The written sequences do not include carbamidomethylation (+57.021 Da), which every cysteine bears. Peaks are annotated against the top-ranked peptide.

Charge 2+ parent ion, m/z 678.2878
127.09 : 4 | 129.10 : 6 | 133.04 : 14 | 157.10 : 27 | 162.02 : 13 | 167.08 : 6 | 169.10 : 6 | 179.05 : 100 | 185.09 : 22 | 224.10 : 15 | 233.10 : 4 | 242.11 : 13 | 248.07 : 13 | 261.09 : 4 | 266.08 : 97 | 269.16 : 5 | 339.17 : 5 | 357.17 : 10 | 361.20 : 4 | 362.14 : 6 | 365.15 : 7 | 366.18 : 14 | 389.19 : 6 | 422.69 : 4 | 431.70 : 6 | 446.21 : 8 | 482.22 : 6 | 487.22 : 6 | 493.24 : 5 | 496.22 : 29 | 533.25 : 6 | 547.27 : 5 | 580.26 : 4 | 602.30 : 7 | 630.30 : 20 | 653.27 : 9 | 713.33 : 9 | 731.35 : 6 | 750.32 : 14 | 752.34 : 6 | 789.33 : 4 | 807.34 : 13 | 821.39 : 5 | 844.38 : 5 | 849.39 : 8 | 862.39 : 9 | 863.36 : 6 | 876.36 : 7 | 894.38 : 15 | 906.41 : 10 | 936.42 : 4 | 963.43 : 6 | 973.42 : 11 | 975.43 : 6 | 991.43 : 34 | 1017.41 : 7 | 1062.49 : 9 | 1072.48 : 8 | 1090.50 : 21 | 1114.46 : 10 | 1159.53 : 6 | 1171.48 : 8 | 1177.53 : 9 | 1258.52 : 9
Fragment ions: 179.05 is y1 +C, 266.08 is y2 +S, 365.15 is y3 +V, 1017.41 is y9, 1114.46 is y10 +P, 1171.48 is y11 +G, 1258.52 is y12 +S, 185.09 is b2 +PS, 242.11 is b3 +G, 339.17 is b4 +P, 493.24 is b6 +PG, 630.30 is b7 +H, 731.35 is b8 +T, 366.18 is b8 2+, 862.39 is b9 +M, 431.70 is b9 2+, 991.43 is b10 +E, 496.22 is b10 2+, 1090.50 is b11 +V, 1177.53 is b12 +S, 248.07 is y2-H2O, 167.08 is b2-H2O, 224.10 is b3-H2O, 713.33 is b8-H2O, 357.17 is b8-H2O 2+, 844.38 is b9-H2O, 422.69 is b9-H2O 2+, 973.42 is b10-H2O, 487.22 is b10-H2O 2+, 1072.48 is b11-H2O, 1159.53 is b12-H2O, 580.26 is b12-H2O 2+, 157.10 is a2, 602.30 is a7, 963.43 is a10, 233.10 is TM internal, 261.09 is ME internal, 362.14 is TME internal, 389.19 is PPGH internal, 653.27 is PGHTME internal, 133.04 is imm(C(cam))
What it could be:
1. PSGPPGHTMEVSC, 99%
Theoretical neutral mass: 1354.5646 Da | Precursor mass error: -2.6 ppm | Bond coverage: 11 of 12 | Source protein: Protein NDRG2 (Ndrg2, Q9QYG0) | Position in protein: 359-371 | Species: Mus musculus | Order taken from the database: P5-G6

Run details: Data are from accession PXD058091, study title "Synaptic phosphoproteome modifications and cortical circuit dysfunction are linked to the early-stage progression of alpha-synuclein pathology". Sample origin: Mus musculus. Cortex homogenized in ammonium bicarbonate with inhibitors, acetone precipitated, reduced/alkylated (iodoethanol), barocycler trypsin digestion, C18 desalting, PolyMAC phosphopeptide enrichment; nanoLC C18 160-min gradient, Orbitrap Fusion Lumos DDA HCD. Protein cleavage by trypsin. Fragment spectra were generated by HCD and measured on Orbitrap Fusion Lumos.